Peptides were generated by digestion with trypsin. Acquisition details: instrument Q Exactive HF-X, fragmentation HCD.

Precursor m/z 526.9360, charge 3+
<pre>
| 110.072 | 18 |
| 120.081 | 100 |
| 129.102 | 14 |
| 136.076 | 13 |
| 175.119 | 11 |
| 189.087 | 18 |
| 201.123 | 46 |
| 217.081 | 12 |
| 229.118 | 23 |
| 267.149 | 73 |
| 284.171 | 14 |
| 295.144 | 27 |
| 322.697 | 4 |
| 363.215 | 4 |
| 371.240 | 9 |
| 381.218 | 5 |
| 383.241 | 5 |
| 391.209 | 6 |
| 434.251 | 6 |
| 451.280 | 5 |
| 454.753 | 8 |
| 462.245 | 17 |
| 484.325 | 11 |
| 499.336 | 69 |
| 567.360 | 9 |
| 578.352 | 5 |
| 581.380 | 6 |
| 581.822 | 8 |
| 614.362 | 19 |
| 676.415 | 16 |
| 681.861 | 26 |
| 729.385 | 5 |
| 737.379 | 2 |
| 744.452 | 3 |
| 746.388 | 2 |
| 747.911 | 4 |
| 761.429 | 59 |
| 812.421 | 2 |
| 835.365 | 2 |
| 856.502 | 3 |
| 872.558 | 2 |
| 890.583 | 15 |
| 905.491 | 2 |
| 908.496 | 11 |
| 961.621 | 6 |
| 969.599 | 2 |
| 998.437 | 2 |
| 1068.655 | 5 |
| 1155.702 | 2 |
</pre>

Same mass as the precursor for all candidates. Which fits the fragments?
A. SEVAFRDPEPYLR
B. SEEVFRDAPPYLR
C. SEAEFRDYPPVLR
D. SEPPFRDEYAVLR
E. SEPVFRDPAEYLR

SEAEFRDYPPVLR, choice C.

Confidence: very high
Ions assigned: 120.081 imm(F), 136.076 imm(Y), 175.119 y1, 189.087 a2, 217.081 b2, 484.325 y4, 581.380 y5, 581.822 y9^2, 681.861 y11^2, 737.379 y12-18^2, 744.452 y6, 746.388 y12^2, 835.365 b7, 998.437 b8
Looks chimeric with: VEPVGHAPLLALVHK/3 at m/z 527.32, with 229.118 b2, 284.171 y2, 383.241 y3, 567.360 y5, 890.583 y8, 961.621 y9, 1155.702 y11